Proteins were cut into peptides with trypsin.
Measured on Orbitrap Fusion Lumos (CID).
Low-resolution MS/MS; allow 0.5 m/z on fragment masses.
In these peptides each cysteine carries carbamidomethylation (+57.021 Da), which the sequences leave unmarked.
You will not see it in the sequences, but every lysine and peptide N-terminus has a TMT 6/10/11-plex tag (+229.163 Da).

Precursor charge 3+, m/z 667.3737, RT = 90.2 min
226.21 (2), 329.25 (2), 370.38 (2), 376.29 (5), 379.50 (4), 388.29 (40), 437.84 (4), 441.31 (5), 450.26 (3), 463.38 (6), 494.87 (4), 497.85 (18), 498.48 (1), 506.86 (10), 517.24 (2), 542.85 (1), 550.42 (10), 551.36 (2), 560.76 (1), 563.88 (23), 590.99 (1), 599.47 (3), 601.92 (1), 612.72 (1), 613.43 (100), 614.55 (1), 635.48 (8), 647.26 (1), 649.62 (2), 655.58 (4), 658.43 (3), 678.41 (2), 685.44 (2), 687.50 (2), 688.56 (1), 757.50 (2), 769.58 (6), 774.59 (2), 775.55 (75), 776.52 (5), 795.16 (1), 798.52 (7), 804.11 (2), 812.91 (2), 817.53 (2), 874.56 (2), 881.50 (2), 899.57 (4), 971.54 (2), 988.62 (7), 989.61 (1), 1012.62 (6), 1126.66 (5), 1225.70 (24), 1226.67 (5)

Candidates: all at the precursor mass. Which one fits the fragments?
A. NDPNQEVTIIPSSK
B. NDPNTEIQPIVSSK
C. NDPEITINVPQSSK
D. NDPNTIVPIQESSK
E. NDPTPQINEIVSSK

Candidate C. Series b and y, matched ions: 6 for A, 4 for B, 18 for C, 3 for D and 4 for E.

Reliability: 0.99
Peak annotations:
m/z 613.43: b9 2+
m/z 775.55: y5
m/z 388.29: y5 2+
m/z 1225.70: b9
m/z 563.88: b8 2+
m/z 497.85: b7-H2O 2+
m/z 506.86: b7 2+
m/z 550.42: y3
m/z 798.52: b5
m/z 988.62: y7
m/z 463.38: y2
m/z 769.58: b12 2+
m/z 1012.62: b7
m/z 441.31: b2-H2O
m/z 776.52: y5 iso1
m/z 1226.67: b9 iso1
m/z 376.29: y1
m/z 1126.66: b8
m/z 437.84: y6 2+
m/z 899.57: b6
m/z 494.87: y7 2+
m/z 658.43: y10 2+
m/z 874.56: y6
m/z 881.50: b6-H2O
m/z 804.11: b13-H2O 2+
m/z 812.91: b13 2+
m/z 685.44: b4
m/z 989.61: y7 iso1